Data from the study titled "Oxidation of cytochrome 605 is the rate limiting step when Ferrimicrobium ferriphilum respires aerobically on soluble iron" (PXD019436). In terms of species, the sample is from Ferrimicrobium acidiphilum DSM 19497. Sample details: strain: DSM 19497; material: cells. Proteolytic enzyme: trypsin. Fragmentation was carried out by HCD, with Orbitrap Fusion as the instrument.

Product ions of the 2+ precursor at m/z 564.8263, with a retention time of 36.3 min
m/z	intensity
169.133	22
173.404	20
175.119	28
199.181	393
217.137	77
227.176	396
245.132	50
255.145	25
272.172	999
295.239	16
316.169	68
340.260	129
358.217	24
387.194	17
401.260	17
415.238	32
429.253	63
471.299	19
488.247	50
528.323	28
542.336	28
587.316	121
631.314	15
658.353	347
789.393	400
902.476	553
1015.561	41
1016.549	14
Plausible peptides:
#1 IIIMAVTDPR (0.99)
Elemental formula: C50H89N13O14S
Explained intensity: 96%
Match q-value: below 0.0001
Taxon: Ferrimicrobium acidiphilum
Measured neutral mass: 1127.638 Da
Peaks accounted for: 175.119 [y1] | 199.181 [a2] | 217.137 [internal-IM-CO] | 227.176 [b2] | 245.132 [internal-IM] | 255.145 [y2-NH3] | 272.172 [y2] | 316.169 [internal-IMA] | 340.260 [b3] | 358.217 [internal-IIM] | 415.238 [internal-IMAV] | 429.253 [internal-IIMA] | 471.299 [b4] | 488.247 [y4] | 542.336 [b5] | 587.316 [y5] | 658.353 [y6] | 789.393 [y7] | 902.476 [y8] | 1015.561 [y9]